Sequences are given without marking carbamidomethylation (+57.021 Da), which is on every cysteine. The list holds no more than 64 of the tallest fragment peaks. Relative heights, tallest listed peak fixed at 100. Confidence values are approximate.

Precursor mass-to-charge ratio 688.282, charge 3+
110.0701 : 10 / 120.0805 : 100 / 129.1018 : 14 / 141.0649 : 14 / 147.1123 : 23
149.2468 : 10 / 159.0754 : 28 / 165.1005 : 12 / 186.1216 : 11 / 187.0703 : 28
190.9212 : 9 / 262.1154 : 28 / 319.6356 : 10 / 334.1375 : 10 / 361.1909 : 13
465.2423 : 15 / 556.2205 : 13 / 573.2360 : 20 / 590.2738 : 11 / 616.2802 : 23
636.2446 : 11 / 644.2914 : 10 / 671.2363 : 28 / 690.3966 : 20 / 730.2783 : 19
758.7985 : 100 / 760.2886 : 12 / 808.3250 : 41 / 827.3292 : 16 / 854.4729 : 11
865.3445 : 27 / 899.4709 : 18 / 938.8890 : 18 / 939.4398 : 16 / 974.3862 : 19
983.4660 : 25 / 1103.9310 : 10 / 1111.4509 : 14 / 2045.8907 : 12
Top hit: GEFNVGSTCHFSCDNGFK
Conf.: very strong
PTMs: only the fixed ones
Intensity explained: 64%
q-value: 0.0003
Protein match: P-selectin (SELP, P16109)
Residues: 590-607
Neutral mass: 2061.824 Da
Assignments: 110.07: immonium H | 120.08: immonium F | 129.10: y1-18 | 147.11: y1 | 159.08: a2 | 187.07: b2 | 262.12: internal-FN | 334.14: b3 | 465.24: y4 | 556.22: y9^2+ | 636.24: y10^2+ | 730.28: y12^2+ | 758.80: y13^2+ | 808.33: y14^2+ | 827.33: y7 | 865.34: y15^2+ | 938.89: y16^2+ | 974.39: y8 | 1111.45: y9

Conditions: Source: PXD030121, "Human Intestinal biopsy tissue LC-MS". This sample is of Homo sapiens origin. Conditions of this sample: material: colon biopsy tissue; clinical group: severe ulcerative colitis; treatment: none (no infliximab history). The protein sample was treated with trypsin for digestion. The fragmentation method was HCD, and the measurements were made on Orbitrap Exploris 480.